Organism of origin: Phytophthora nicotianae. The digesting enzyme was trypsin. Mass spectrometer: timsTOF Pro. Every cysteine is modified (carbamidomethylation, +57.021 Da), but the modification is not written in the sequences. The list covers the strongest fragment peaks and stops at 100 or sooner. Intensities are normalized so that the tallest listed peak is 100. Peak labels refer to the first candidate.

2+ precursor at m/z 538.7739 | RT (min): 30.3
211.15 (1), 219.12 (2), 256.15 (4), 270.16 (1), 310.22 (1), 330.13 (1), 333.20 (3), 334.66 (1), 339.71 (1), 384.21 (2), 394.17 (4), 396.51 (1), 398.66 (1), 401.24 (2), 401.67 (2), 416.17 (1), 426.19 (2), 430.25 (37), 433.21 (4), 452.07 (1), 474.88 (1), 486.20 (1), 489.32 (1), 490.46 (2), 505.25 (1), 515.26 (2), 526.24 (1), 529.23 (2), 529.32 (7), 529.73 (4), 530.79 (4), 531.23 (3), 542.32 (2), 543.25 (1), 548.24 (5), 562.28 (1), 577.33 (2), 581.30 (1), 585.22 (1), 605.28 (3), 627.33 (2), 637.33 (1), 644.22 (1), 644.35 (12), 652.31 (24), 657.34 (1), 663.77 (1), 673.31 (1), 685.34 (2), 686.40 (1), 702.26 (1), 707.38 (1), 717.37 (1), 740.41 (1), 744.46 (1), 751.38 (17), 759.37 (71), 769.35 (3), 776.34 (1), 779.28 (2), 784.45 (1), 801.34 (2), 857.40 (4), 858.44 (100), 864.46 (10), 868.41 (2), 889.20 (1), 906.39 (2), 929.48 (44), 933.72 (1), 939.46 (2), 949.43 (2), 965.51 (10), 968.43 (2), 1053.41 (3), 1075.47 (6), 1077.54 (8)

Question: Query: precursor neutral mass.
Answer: Using (m/z − 1.00728) × 2, the mass is 1075.533 Da.

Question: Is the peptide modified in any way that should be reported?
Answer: Modifications to report: none.

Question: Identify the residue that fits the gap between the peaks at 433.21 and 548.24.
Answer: For a gap of 115.03, the match is aspartate (D), with residue mass 115.03.

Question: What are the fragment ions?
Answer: 333.20: y2 +WK, 430.25: y3 +P, 529.32: y4 +V, 644.35: y5 +D, 759.37: y6 +D, 858.44: y7 +V, 929.48: y8 +A, 219.12: b2 +FA, 433.21: b4 +VD, 548.24: b5 +D, 330.13: internal-VDD

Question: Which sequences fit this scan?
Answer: FAVDDVPWK [99%]

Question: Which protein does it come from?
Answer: Calcium-transporting ATPase (L914_21162, W2M4E3), residues 337 to 345; it is shared, with other genes numbering 3.

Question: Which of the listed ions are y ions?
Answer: y2, y3, y4, y5, y6, y7 and y8.

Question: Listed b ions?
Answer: b2, b4 and b5.

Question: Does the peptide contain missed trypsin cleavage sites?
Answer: Zero missed sites.